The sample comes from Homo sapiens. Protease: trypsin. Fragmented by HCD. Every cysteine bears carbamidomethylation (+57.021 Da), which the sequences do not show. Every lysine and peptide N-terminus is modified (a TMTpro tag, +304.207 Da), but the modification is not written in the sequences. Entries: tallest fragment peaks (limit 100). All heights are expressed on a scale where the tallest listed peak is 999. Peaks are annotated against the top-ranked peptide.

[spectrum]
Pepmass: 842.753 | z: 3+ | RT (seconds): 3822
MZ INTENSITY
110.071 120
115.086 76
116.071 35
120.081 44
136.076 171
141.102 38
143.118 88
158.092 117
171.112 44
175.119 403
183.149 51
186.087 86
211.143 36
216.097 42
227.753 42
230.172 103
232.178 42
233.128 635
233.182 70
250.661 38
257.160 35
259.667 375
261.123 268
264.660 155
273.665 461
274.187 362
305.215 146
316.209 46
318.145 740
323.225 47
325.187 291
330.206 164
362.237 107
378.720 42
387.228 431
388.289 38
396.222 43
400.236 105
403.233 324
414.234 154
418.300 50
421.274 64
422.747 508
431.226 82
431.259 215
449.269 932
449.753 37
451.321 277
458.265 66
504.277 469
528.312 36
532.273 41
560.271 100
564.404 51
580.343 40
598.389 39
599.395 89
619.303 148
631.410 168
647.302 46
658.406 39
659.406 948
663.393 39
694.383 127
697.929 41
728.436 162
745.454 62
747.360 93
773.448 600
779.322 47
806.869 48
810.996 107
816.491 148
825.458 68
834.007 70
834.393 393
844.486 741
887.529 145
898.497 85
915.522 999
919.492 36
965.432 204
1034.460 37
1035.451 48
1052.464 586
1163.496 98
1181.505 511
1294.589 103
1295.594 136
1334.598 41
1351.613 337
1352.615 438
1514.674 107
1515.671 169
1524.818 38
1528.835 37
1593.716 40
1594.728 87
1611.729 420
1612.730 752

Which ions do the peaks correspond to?
b7 (915.522), b4 (659.406), b2 (449.269), y14 M+1 (1612.730), b6 (844.486), int PYG (318.145), int PY-CO (233.128), b5 (773.448), y9 (1052.464), y10 (1181.505), y4 (504.277), y12 M+1 (1352.615), y14 (1611.729), y1 (175.119), y7 (834.393), y2 (274.187), y12 (1351.613), y3 (403.233), int PLN (325.187), int PY (261.123), b2-H2O (431.259), y8 (965.432), immonium Y (136.076), y13 M+1 (1515.671), a4 (631.410), y5 (619.303), a6 (816.491), cleaved tag (305.215), a7 (887.529), y11 M+1 (1295.594), y1-NH3 (158.092), y13 (1514.674), b1 (362.237), y11 (1294.589), int PYGIE (560.271), y10-H2O (1163.496), y6 (747.360), int GI-CO (143.118), int NA (186.087), b7-NH3 (898.497), int PYGI (431.226), a2 (421.274), a5 (745.454), int PL-CO (183.149), y9-NH3 (1035.451), int PYGIES (647.302), int GI (171.112), int PLNA (396.222), int SQ (216.097), y12-NH3 (1334.598), y14-H2O (1593.716), y9-H2O (1034.460), int PL (211.143), b3-H2O (528.312), y2-NH3 (257.160)

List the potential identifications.
GSPLNAAPYGIESMSQDTEVR, probability 0.99

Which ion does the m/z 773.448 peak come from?
m/z: 773.448 | Ion: b5 | Description: the first 5 residues (GSPLN), charge 1+